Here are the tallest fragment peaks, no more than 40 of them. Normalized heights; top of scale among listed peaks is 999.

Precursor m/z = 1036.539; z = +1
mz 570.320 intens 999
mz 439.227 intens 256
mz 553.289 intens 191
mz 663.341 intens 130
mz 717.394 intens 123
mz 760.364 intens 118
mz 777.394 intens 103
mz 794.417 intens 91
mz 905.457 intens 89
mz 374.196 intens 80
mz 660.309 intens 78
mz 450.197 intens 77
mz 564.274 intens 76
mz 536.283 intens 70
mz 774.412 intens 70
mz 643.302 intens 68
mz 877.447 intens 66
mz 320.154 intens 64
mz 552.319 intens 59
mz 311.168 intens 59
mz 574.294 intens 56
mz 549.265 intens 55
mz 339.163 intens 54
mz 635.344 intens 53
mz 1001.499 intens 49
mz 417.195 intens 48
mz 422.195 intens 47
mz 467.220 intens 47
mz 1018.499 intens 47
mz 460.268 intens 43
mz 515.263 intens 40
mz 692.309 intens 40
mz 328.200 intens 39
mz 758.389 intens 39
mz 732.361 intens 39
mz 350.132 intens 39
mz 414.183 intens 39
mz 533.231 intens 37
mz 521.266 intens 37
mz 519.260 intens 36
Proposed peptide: VYGFPVNQL, 99%
Mods: none
Molecular formula: C50H73N11O13
Theoretical neutral mass: 1035.5389 Da
Explained intensity: 70%
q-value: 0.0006
Species: Homo sapiens
Residues whose order the peaks leave open: V1-Y2
Explained peaks:
570.320  y5
439.227  a4
553.289  y5-NH3
663.341  b6
717.394  y6
760.364  b7-NH3
777.394  b7
905.457  b8
374.196  y3
564.274  b5
536.283  a5
774.412  y7
877.447  a8
320.154  b3
311.168  internal PVN
635.344  a6
467.220  b4
1018.499  precursor-H2O

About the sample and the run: Sample origin: Homo sapiens. Experimental condition: material: pleural effusion cells; clinical group: epithelioid malignant pleural mesothelioma; extract: HLA class I peptides (W6/32 immunoprecipitation). Proteolytic digestion was not part of the sample preparation. Acquired on Bruker Daltonics timsTOF series.